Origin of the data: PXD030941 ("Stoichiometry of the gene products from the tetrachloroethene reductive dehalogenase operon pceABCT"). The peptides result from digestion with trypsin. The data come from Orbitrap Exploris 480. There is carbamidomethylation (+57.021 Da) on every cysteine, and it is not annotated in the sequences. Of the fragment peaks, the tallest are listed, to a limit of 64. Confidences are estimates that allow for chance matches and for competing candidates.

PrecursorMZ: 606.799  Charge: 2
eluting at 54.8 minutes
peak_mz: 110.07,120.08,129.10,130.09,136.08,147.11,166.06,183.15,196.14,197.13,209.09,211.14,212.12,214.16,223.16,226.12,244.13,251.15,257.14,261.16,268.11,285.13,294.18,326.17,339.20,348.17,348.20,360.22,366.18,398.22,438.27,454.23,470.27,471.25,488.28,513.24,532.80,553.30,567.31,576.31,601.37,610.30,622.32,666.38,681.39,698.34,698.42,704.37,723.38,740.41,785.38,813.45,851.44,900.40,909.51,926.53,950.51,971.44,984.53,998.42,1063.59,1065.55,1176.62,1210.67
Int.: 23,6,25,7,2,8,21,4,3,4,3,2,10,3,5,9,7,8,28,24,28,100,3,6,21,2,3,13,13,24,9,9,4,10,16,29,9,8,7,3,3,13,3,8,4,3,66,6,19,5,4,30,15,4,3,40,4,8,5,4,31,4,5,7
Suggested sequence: QLADYAEQFK
ID confidence: 90%
Matched intensity: 9%
Backbone bonds with an ion: 6 of 9
Observed mass: 1211.583 Da
Order not fixed by the main ion series: Q1-L2, A6-Q8
Ion assignments: 120.08 imm F; 129.10 y1-H2O+; 130.09 y1-NH3+; 136.08 imm Y; 147.11 y1+; 214.16 a2+; 294.18 y2+; 622.32 y5+; 785.38 y6+; 900.40 y7+; 971.44 y8+